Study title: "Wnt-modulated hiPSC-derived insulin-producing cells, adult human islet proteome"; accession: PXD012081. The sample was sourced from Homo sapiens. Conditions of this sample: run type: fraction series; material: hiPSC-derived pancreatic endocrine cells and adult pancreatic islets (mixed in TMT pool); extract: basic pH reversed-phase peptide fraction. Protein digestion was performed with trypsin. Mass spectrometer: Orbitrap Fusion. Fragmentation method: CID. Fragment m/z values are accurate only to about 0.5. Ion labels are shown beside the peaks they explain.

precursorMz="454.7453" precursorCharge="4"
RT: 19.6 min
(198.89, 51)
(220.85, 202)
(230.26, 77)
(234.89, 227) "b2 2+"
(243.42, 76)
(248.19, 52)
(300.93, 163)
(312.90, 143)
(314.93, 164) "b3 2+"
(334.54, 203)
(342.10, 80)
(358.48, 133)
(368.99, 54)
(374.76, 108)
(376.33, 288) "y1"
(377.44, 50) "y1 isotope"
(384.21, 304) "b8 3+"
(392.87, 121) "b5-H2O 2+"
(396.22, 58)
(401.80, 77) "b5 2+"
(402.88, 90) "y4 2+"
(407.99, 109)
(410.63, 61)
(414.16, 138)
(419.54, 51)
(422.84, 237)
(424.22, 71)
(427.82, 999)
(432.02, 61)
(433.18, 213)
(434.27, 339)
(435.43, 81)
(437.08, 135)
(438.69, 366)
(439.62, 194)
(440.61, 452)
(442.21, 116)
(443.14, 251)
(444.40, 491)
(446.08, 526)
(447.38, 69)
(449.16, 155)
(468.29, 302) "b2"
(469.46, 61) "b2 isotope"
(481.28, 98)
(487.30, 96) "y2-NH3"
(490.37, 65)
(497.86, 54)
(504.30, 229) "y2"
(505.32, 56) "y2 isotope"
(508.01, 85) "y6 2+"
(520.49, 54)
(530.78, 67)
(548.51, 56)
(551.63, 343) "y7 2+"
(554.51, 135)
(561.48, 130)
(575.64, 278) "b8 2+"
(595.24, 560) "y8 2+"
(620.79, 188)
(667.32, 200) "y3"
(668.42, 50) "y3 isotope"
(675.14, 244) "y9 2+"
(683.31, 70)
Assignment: [+229.1629]-THC[+57.0215]SSLPHYQK[+229.1629]
How sure: very high
Mods: a TMT 6/10/11-plex tag on the N-terminus, carbamidomethylation on C3 and a TMT 6/10/11-plex tag on K11 | Calculated monoisotopic mass: 1814.9503 Da | Matched intensity: 34% | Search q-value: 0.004 | From protein: Matrin-3 (MATR3, P43243) | Residues: 819-829 | Measured neutral mass: 1814.952 Da | Order not shown by the fragments: T1-H2, L6-P7